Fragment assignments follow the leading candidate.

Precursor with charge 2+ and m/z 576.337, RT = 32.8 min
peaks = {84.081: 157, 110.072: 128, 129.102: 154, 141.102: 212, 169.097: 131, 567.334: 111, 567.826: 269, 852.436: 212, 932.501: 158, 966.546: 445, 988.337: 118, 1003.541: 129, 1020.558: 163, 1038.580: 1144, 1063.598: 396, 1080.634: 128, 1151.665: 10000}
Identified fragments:
  141.10 a2
  169.10 b2
  567.33 parent-18^2
  567.83 parent-17^2
  932.50 b9-17
  966.55 y9-17
  1003.54 b10-17
  1020.56 b10
  1063.60 y10-17
  1080.63 y10
  1151.67 parent
Candidate sequences:
#1 APPTRRAQAAL (prob. 0.90)
Modified residues: none
Molecular formula: C49H86N18O14
Calculated mass: 1150.6571 Da
Cleavages seen: 3 of 10
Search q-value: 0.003

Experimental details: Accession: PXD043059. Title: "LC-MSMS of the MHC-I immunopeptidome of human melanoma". This sample is of Homo sapiens origin. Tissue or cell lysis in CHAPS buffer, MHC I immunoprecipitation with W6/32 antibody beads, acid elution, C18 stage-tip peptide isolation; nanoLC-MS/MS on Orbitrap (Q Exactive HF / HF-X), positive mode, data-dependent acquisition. Conditions of this sample: extract: MHC class I immunoprecipitated peptides. These are peptides measured without any protease digest.